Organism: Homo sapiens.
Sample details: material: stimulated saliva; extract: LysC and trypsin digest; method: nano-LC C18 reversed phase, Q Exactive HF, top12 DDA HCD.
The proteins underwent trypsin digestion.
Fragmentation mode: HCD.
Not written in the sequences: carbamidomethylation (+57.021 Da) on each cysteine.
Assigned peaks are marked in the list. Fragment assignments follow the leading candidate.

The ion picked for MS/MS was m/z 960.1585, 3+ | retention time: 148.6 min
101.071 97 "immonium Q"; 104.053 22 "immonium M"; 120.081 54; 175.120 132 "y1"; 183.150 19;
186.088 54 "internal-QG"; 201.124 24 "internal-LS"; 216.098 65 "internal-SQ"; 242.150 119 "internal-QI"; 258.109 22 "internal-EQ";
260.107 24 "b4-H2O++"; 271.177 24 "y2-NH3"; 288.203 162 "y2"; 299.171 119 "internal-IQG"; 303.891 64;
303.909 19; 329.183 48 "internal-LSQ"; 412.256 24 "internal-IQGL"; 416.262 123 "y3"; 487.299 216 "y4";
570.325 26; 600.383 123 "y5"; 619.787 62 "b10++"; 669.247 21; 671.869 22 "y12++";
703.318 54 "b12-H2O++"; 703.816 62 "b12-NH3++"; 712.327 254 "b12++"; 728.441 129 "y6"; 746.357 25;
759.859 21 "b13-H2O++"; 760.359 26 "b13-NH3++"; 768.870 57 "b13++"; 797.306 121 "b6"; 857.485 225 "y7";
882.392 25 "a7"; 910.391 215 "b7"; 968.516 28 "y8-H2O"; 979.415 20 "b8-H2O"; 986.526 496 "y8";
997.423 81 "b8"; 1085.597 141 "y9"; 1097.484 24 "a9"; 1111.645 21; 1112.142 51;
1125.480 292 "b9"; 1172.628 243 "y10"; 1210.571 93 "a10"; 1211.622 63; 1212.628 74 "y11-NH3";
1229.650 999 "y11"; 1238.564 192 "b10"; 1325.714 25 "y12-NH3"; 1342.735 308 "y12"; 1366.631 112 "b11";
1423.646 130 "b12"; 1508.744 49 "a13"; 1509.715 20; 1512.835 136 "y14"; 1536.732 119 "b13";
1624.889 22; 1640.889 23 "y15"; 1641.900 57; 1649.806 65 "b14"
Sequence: GRYCMQ[Deamidated]LSQIQGLIGSVEEQLAQLR
Estimated probability: 0.99
Lower-ranked matches: none
Mods: deamidation on Q6 | Molecular formula: C122H204N36O40S2 | Mass error: +2.1 ppm | Protein's organism: Homo sapiens | Neutral mass: 2877.454 Da | Stretches of unproven order: G1-Q6